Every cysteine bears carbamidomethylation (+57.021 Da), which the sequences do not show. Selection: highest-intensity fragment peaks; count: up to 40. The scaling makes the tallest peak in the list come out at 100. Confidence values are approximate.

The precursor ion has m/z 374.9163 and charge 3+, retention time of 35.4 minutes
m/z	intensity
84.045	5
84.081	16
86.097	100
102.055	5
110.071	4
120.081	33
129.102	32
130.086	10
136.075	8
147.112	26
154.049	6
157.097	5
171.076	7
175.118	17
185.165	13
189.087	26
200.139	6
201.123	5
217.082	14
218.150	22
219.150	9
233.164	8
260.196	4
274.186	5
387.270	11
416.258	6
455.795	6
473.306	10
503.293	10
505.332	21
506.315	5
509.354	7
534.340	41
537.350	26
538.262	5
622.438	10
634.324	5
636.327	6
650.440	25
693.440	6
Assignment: IVRPALVGVAK
Confidence: 99%
Modified residues: none
Chemical formula: C52H95N15O12
Monoisotopic mass: 1121.7285 Da
Error: -1.2 ppm
Backbone bonds with an ion: 6 of 10
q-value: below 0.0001
Source protein: GrpE protein homolog (100115704, A0A7M7G9P7)
Taxon: Nasonia vitripennis
Order taken from the database: R3-A5, V7-V9
Peak labels:
84.045	5	?
84.081	16	imm(K-NH3)
86.097	100	imm(L/I)
102.055	5	?
110.071	4	?
120.081	33	?
129.102	32	y1-H2O
130.086	10	y1-NH3
136.075	8	?
147.112	26	y1
154.049	6	?
157.097	5	internal VG
171.076	7	?
175.118	17	?
185.165	13	a2
189.087	26	?
200.139	6	y2-H2O
201.123	5	y2-NH3
217.082	14	?
218.150	22	y2
219.150	9	?
233.164	8	?
260.196	4	?
274.186	5	?
387.270	11	?
416.258	6	?
455.795	6	y9++
473.306	10	y5
503.293	10	?
505.332	21	y10++
506.315	5	?
509.354	7	a5
534.340	41	?
537.350	26	b5
538.262	5	?
622.438	10	a6
634.324	5	?
636.327	6	?
650.440	25	b6
693.440	6	?

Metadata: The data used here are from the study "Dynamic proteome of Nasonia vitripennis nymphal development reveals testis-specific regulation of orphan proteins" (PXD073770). Species: Nasonia vitripennis. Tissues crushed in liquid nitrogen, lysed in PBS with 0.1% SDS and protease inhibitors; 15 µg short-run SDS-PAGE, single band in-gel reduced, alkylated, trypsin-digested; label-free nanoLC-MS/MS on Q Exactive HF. The proteins underwent trypsin digestion. The peptides were measured on Q Exactive HF.